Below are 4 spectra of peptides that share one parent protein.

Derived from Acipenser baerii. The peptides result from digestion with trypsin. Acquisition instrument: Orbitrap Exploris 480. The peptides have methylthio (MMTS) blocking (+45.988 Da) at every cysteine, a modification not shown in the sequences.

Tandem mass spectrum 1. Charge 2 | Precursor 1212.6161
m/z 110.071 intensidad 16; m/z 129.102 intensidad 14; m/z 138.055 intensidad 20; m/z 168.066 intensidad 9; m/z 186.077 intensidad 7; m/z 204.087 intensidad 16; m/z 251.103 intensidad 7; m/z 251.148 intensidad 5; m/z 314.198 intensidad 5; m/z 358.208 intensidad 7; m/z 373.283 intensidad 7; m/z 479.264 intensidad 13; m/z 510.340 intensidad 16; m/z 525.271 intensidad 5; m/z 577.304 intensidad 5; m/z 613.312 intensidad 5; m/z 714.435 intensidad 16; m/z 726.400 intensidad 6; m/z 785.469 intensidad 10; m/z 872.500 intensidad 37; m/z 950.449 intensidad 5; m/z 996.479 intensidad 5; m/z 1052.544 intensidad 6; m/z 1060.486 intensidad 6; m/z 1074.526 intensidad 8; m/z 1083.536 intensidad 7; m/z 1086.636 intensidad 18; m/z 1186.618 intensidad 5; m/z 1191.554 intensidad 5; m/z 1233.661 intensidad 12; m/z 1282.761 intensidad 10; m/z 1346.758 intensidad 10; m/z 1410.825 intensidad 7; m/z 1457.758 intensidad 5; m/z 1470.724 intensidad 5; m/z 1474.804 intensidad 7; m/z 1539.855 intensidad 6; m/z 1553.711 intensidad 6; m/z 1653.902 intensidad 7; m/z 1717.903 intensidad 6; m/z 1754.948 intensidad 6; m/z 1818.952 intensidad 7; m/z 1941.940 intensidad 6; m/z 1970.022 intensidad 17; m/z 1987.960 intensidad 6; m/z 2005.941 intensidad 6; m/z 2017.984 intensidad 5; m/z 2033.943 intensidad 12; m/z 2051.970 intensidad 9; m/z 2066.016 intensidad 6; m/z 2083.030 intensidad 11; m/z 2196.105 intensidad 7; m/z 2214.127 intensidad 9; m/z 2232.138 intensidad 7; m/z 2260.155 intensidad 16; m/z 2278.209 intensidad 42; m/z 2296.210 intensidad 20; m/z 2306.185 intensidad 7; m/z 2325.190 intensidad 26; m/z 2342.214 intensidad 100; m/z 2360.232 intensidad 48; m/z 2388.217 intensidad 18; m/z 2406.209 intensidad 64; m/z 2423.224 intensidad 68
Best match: QKTTM(ox)TNEQLM(ox)TISAGFHLLK
Confidence in the match: 0.99
Ion assignments:
m/z 110.071 intensidad 16 "immonium H"; m/z 129.102 intensidad 14 "y1-H2O"; m/z 138.055 intensidad 20 "unknown"; m/z 168.066 intensidad 9 "unknown"; m/z 186.077 intensidad 7 "unknown"; m/z 204.087 intensidad 16 "unknown"; m/z 251.103 intensidad 7 "unknown"; m/z 251.148 intensidad 5 "unknown"; m/z 314.198 intensidad 5 "unknown"; m/z 358.208 intensidad 7 "b3"; m/z 373.283 intensidad 7 "y3"; m/z 479.264 intensidad 13 "unknown"; m/z 510.340 intensidad 16 "y4"; m/z 525.271 intensidad 5 "unknown"; m/z 577.304 intensidad 5 "unknown"; m/z 613.312 intensidad 5 "unknown"; m/z 714.435 intensidad 16 "y6"; m/z 726.400 intensidad 6 "unknown"; m/z 785.469 intensidad 10 "y7"; m/z 872.500 intensidad 37 "y8"; m/z 950.449 intensidad 5 "unknown"; m/z 996.479 intensidad 5 "unknown"; m/z 1052.544 intensidad 6 "unknown"; m/z 1060.486 intensidad 6 "b9-H2O"; m/z 1074.526 intensidad 8 "b19-NH3^2"; m/z 1083.536 intensidad 7 "unknown"; m/z 1086.636 intensidad 18 "y10"; m/z 1186.618 intensidad 5 "unknown"; m/z 1191.554 intensidad 5 "b10"; m/z 1233.661 intensidad 12 "y11"; m/z 1282.761 intensidad 10 "y12-CH4SO"; m/z 1346.758 intensidad 10 "y12"; m/z 1410.825 intensidad 7 "y13-CH4SO"; m/z 1457.758 intensidad 5 "y13-NH3"; m/z 1470.724 intensidad 5 "unknown"; m/z 1474.804 intensidad 7 "y13"; m/z 1539.855 intensidad 6 "y14-CH4SO"; m/z 1553.711 intensidad 6 "unknown"; m/z 1653.902 intensidad 7 "y15-CH4SO"; m/z 1717.903 intensidad 6 "y15"; m/z 1754.948 intensidad 6 "y16-CH4SO"; m/z 1818.952 intensidad 7 "y16"; m/z 1941.940 intensidad 6 "unknown"; m/z 1970.022 intensidad 17 "unknown"; m/z 1987.960 intensidad 6 "b18-CH4SO"; m/z 2005.941 intensidad 6 "unknown"; m/z 2017.984 intensidad 5 "unknown"; m/z 2033.943 intensidad 12 "b18-H2O"; m/z 2051.970 intensidad 9 "b18"; m/z 2066.016 intensidad 6 "unknown"; m/z 2083.030 intensidad 11 "unknown"; m/z 2196.105 intensidad 7 "unknown"; m/z 2214.127 intensidad 9 "b20-CH4SO"; m/z 2232.138 intensidad 7 "unknown"; m/z 2260.155 intensidad 16 "b20-H2O"; m/z 2278.209 intensidad 42 "y20-H2O"; m/z 2296.210 intensidad 20 "y20"; m/z 2306.185 intensidad 7 "unknown"; m/z 2325.190 intensidad 26 "unknown"; m/z 2342.214 intensidad 100 "unknown"; m/z 2360.232 intensidad 48 "unknown"; m/z 2388.217 intensidad 18 "unknown"; m/z 2406.209 intensidad 64 "unknown"; m/z 2423.224 intensidad 68 "unknown"

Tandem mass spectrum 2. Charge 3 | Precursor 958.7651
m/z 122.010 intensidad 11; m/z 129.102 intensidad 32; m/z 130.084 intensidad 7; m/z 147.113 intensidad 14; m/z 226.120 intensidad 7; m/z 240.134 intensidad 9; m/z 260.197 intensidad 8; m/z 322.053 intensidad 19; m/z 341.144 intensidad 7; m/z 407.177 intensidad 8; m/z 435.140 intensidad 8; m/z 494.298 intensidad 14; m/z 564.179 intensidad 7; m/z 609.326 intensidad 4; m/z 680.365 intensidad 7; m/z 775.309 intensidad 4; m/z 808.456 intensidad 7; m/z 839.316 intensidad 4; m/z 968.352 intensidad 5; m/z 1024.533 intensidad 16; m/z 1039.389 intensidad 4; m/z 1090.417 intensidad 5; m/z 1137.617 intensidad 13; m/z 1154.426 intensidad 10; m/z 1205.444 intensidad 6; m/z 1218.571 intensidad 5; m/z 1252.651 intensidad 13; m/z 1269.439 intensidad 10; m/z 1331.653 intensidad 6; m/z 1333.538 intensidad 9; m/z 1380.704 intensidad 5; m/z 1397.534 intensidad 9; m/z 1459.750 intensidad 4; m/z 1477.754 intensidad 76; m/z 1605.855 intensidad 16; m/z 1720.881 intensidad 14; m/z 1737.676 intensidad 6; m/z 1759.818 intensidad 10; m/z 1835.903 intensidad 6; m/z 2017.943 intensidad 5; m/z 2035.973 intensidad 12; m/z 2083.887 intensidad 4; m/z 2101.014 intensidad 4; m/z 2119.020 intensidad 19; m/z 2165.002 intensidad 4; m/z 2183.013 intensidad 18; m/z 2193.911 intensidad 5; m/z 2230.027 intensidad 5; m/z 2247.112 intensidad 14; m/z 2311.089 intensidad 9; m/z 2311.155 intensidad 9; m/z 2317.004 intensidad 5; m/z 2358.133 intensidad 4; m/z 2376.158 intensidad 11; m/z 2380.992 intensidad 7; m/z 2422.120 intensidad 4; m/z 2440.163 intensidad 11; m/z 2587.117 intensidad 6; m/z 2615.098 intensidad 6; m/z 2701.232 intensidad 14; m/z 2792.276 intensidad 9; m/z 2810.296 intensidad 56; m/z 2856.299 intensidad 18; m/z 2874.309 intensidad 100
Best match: GDCIEKM(ox)EADDKPQDLSEKADSFIK
Confidence in the match: 0.99
Ion assignments:
m/z 122.010 intensidad 11 "unknown"; m/z 129.102 intensidad 32 "y1-H2O"; m/z 130.084 intensidad 7 "y1-NH3"; m/z 147.113 intensidad 14 "y1"; m/z 226.120 intensidad 7 "int(PQ)"; m/z 240.134 intensidad 9 "unknown"; m/z 260.197 intensidad 8 "y2"; m/z 322.053 intensidad 19 "b3"; m/z 341.144 intensidad 7 "int(PQD)"; m/z 407.177 intensidad 8 "unknown"; m/z 435.140 intensidad 8 "b4"; m/z 494.298 intensidad 14 "y4"; m/z 564.179 intensidad 7 "b5"; m/z 609.326 intensidad 4 "y5"; m/z 680.365 intensidad 7 "y6"; m/z 775.309 intensidad 4 "b7-CH4SO"; m/z 808.456 intensidad 7 "y7"; m/z 839.316 intensidad 4 "b7"; m/z 968.352 intensidad 5 "b8"; m/z 1024.533 intensidad 16 "y9"; m/z 1039.389 intensidad 4 "b9"; m/z 1090.417 intensidad 5 "b10-CH4SO"; m/z 1137.617 intensidad 13 "y10"; m/z 1154.426 intensidad 10 "b10"; m/z 1205.444 intensidad 6 "b11-CH4SO"; m/z 1218.571 intensidad 5 "unknown"; m/z 1252.651 intensidad 13 "y11"; m/z 1269.439 intensidad 10 "b11"; m/z 1331.653 intensidad 6 "unknown"; m/z 1333.538 intensidad 9 "b12-CH4SO"; m/z 1380.704 intensidad 5 "y12"; m/z 1397.534 intensidad 9 "b12"; m/z 1459.750 intensidad 4 "y13-H2O"; m/z 1477.754 intensidad 76 "y13"; m/z 1605.855 intensidad 16 "y14"; m/z 1720.881 intensidad 14 "y15"; m/z 1737.676 intensidad 6 "b15"; m/z 1759.818 intensidad 10 "unknown"; m/z 1835.903 intensidad 6 "y16"; m/z 2017.943 intensidad 5 "unknown"; m/z 2035.973 intensidad 12 "y18"; m/z 2083.887 intensidad 4 "unknown"; m/z 2101.014 intensidad 4 "unknown"; m/z 2119.020 intensidad 19 "y19-CH4SO"; m/z 2165.002 intensidad 4 "y19-H2O"; m/z 2183.013 intensidad 18 "y19"; m/z 2193.911 intensidad 5 "unknown"; m/z 2230.027 intensidad 5 "unknown"; m/z 2247.112 intensidad 14 "y20-CH4SO"; m/z 2311.089 intensidad 9 "y20"; m/z 2311.155 intensidad 9 "unknown"; m/z 2317.004 intensidad 5 "b21-CH4SO"; m/z 2358.133 intensidad 4 "unknown"; m/z 2376.158 intensidad 11 "y21-CH4SO"; m/z 2380.992 intensidad 7 "b21"; m/z 2422.120 intensidad 4 "y21-H2O"; m/z 2440.163 intensidad 11 "y21"; m/z 2587.117 intensidad 6 "a23"; m/z 2615.098 intensidad 6 "b23"; m/z 2701.232 intensidad 14 "unknown"; m/z 2792.276 intensidad 9 "unknown"; m/z 2810.296 intensidad 56 "unknown"; m/z 2856.299 intensidad 18 "unknown"; m/z 2874.309 intensidad 100 "unknown"

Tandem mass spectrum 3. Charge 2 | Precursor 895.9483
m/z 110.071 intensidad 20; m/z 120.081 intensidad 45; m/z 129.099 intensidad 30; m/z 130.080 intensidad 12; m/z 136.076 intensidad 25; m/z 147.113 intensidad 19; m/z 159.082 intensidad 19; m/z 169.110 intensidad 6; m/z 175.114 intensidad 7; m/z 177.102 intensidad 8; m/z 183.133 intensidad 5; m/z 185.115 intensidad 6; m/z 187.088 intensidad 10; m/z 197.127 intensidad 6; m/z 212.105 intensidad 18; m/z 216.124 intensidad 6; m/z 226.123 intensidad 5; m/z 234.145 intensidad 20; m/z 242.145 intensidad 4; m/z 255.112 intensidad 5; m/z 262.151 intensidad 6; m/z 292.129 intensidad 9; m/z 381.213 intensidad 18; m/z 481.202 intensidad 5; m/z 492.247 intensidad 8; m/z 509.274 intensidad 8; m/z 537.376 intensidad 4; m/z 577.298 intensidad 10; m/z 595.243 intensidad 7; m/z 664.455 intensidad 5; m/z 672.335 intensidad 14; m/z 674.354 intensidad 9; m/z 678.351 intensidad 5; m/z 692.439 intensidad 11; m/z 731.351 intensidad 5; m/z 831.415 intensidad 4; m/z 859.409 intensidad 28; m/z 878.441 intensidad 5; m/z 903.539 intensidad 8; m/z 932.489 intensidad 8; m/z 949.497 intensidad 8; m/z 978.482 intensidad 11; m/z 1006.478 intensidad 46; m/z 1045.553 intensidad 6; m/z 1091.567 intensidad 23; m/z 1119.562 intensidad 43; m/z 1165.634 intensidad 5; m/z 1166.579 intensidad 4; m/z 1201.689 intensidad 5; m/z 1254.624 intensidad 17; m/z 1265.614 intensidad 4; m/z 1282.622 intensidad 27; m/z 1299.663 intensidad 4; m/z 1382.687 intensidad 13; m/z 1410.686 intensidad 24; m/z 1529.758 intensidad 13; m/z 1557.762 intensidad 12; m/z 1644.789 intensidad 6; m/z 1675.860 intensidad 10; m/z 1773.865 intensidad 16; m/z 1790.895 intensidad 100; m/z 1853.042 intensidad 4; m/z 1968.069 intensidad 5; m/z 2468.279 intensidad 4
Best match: DRVTAMGQFIYQFSK
Confidence in the match: 0.99
Ion assignments:
m/z 110.071 intensidad 20 "unknown"; m/z 120.081 intensidad 45 "immonium F"; m/z 129.099 intensidad 30 "unknown"; m/z 130.080 intensidad 12 "unknown"; m/z 136.076 intensidad 25 "immonium Y"; m/z 147.113 intensidad 19 "y1"; m/z 159.082 intensidad 19 "unknown"; m/z 169.110 intensidad 6 "unknown"; m/z 175.114 intensidad 7 "unknown"; m/z 177.102 intensidad 8 "unknown"; m/z 183.133 intensidad 5 "unknown"; m/z 185.115 intensidad 6 "unknown"; m/z 187.088 intensidad 10 "unknown"; m/z 197.127 intensidad 6 "unknown"; m/z 212.105 intensidad 18 "unknown"; m/z 216.124 intensidad 6 "unknown"; m/z 226.123 intensidad 5 "unknown"; m/z 234.145 intensidad 20 "y2"; m/z 242.145 intensidad 4 "unknown"; m/z 255.112 intensidad 5 "b2-NH3"; m/z 262.151 intensidad 6 "unknown"; m/z 292.129 intensidad 9 "int(YQ)"; m/z 381.213 intensidad 18 "y3"; m/z 481.202 intensidad 5 "unknown"; m/z 492.247 intensidad 8 "y4-NH3"; m/z 509.274 intensidad 8 "y4"; m/z 537.376 intensidad 4 "unknown"; m/z 577.298 intensidad 10 "unknown"; m/z 595.243 intensidad 7 "unknown"; m/z 664.455 intensidad 5 "unknown"; m/z 672.335 intensidad 14 "y5"; m/z 674.354 intensidad 9 "unknown"; m/z 678.351 intensidad 5 "unknown"; m/z 692.439 intensidad 11 "unknown"; m/z 731.351 intensidad 5 "b7"; m/z 831.415 intensidad 4 "a8"; m/z 859.409 intensidad 28 "b8"; m/z 878.441 intensidad 5 "unknown"; m/z 903.539 intensidad 8 "unknown"; m/z 932.489 intensidad 8 "y7"; m/z 949.497 intensidad 8 "unknown"; m/z 978.482 intensidad 11 "a9"; m/z 1006.478 intensidad 46 "b9"; m/z 1045.553 intensidad 6 "unknown"; m/z 1091.567 intensidad 23 "a10"; m/z 1119.562 intensidad 43 "b10"; m/z 1165.634 intensidad 5 "unknown"; m/z 1166.579 intensidad 4 "unknown"; m/z 1201.689 intensidad 5 "unknown"; m/z 1254.624 intensidad 17 "a11"; m/z 1265.614 intensidad 4 "unknown"; m/z 1282.622 intensidad 27 "b11"; m/z 1299.663 intensidad 4 "unknown"; m/z 1382.687 intensidad 13 "a12"; m/z 1410.686 intensidad 24 "b12"; m/z 1529.758 intensidad 13 "a13"; m/z 1557.762 intensidad 12 "b13"; m/z 1644.789 intensidad 6 "b14"; m/z 1675.860 intensidad 10 "y14"; m/z 1773.865 intensidad 16 "unknown"; m/z 1790.895 intensidad 100 "p"; m/z 1853.042 intensidad 4 "unknown"; m/z 1968.069 intensidad 5 "unknown"; m/z 2468.279 intensidad 4 "unknown"

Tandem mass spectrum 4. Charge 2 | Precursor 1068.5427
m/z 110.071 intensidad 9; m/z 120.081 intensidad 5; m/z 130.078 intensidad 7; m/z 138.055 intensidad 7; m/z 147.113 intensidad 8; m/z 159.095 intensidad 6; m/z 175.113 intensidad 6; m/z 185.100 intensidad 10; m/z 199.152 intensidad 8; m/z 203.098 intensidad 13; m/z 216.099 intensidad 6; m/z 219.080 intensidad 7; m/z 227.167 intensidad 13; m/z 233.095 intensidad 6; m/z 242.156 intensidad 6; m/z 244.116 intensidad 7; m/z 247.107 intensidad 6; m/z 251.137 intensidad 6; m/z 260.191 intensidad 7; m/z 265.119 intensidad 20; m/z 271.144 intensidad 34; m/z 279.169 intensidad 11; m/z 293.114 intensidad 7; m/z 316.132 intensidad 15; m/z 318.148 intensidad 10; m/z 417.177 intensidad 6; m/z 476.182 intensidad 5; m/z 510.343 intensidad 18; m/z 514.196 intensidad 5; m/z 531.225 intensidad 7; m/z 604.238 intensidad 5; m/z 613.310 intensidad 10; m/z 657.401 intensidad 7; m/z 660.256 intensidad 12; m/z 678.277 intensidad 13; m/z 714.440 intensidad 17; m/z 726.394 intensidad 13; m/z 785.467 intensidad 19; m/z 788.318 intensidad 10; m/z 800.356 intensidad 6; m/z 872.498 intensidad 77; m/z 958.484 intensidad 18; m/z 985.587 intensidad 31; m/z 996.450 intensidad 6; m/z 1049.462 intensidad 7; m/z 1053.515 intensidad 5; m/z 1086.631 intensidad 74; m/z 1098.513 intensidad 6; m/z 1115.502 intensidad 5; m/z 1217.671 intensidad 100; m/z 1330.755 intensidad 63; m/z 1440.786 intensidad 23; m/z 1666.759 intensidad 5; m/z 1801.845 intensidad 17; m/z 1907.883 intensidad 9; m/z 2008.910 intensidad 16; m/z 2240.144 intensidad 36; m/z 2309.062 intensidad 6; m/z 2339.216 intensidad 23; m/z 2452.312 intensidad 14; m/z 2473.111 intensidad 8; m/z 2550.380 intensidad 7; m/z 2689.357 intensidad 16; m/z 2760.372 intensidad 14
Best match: TTMTNEQLMTISAGFHLLK
Confidence in the match: 0.99
Ion assignments:
m/z 110.071 intensidad 9 "immonium H"; m/z 120.081 intensidad 5 "immonium F"; m/z 130.078 intensidad 7 "unknown"; m/z 138.055 intensidad 7 "unknown"; m/z 147.113 intensidad 8 "y1"; m/z 159.095 intensidad 6 "unknown"; m/z 175.113 intensidad 6 "unknown"; m/z 185.100 intensidad 10 "unknown"; m/z 199.152 intensidad 8 "unknown"; m/z 203.098 intensidad 13 "unknown"; m/z 216.099 intensidad 6 "int(TN)"; m/z 219.080 intensidad 7 "unknown"; m/z 227.167 intensidad 13 "unknown"; m/z 233.095 intensidad 6 "int(TM)"; m/z 242.156 intensidad 6 "unknown"; m/z 244.116 intensidad 7 "unknown"; m/z 247.107 intensidad 6 "unknown"; m/z 251.137 intensidad 6 "unknown"; m/z 260.191 intensidad 7 "unknown"; m/z 265.119 intensidad 20 "unknown"; m/z 271.144 intensidad 34 "unknown"; m/z 279.169 intensidad 11 "unknown"; m/z 293.114 intensidad 7 "unknown"; m/z 316.132 intensidad 15 "b3-H2O"; m/z 318.148 intensidad 10 "unknown"; m/z 417.177 intensidad 6 "b4-H2O"; m/z 476.182 intensidad 5 "int(MTNE)"; m/z 510.343 intensidad 18 "y4"; m/z 514.196 intensidad 5 "unknown"; m/z 531.225 intensidad 7 "b5-H2O"; m/z 604.238 intensidad 5 "unknown"; m/z 613.310 intensidad 10 "unknown"; m/z 657.401 intensidad 7 "unknown"; m/z 660.256 intensidad 12 "unknown"; m/z 678.277 intensidad 13 "b6"; m/z 714.440 intensidad 17 "unknown"; m/z 726.394 intensidad 13 "unknown"; m/z 785.467 intensidad 19 "y7"; m/z 788.318 intensidad 10 "b7-H2O"; m/z 800.356 intensidad 6 "unknown"; m/z 872.498 intensidad 77 "y8"; m/z 958.484 intensidad 18 "y17-H2O^2"; m/z 985.587 intensidad 31 "y9"; m/z 996.450 intensidad 6 "unknown"; m/z 1049.462 intensidad 7 "unknown"; m/z 1053.515 intensidad 5 "unknown"; m/z 1086.631 intensidad 74 "y10"; m/z 1098.513 intensidad 6 "unknown"; m/z 1115.502 intensidad 5 "unknown"; m/z 1217.671 intensidad 100 "y11"; m/z 1330.755 intensidad 63 "y12"; m/z 1440.786 intensidad 23 "unknown"; m/z 1666.759 intensidad 5 "unknown"; m/z 1801.845 intensidad 17 "unknown"; m/z 1907.883 intensidad 9 "unknown"; m/z 2008.910 intensidad 16 "unknown"; m/z 2240.144 intensidad 36 "unknown"; m/z 2309.062 intensidad 6 "unknown"; m/z 2339.216 intensidad 23 "unknown"; m/z 2452.312 intensidad 14 "unknown"; m/z 2473.111 intensidad 8 "unknown"; m/z 2550.380 intensidad 7 "unknown"; m/z 2689.357 intensidad 16 "unknown"; m/z 2760.372 intensidad 14 "unknown"

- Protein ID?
  Serum albumin 2 (EOD39_11471, A0A662YVA5, Acipenser ruthenus).

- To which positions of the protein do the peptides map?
  DRVTAMGQFIYQFSK (192-206), GDCIEKMEADDKPQDLSEKADSFIK (351-375), QKTTMTNEQLMTISAGFHLLK (599-619), TTMTNEQLMTISAGFHLLK (601-619).

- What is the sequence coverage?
  Of 690 residues, they cover 61 (9%).